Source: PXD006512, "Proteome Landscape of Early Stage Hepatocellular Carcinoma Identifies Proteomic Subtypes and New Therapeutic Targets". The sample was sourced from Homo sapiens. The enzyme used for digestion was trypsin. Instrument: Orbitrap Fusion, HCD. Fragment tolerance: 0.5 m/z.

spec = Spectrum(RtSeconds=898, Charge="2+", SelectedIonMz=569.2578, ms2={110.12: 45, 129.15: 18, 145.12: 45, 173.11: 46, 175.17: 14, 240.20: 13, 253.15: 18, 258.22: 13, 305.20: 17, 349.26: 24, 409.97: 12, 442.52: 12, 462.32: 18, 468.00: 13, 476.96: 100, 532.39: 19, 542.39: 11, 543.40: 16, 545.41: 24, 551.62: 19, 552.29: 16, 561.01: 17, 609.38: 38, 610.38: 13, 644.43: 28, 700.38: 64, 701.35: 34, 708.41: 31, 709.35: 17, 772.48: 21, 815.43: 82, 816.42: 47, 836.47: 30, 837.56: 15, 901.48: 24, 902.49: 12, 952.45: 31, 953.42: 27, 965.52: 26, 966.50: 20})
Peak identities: 110.12 [immonium H], 175.17 [y1+], 305.20 [b3-H2O+], 476.96 [y8++], 542.39 [y4+], 700.38 [y6+], 701.35 [y6+ isotope], 815.43 [y7+], 816.42 [y7+ isotope], 952.45 [y8+]
Match: GQHDGTYFGR, very strong
PTMs: none
Molecular formula: C49H68N16O16
Calculated monoisotopic mass: 1136.4999 Da
Precursor mass error: +1.0 ppm
Backbone bonds with an ion: 5 of 9
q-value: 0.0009
Source protein: Inter-alpha-trypsin inhibitor heavy chain H1 (ITIH1, P19827)
Protein positions: 723-732
Species: Homo sapiens
Precursor neutral mass: 1136.501 Da
Order not fixed by the main ion series: G1-Q2, G5-T6, Y7-G9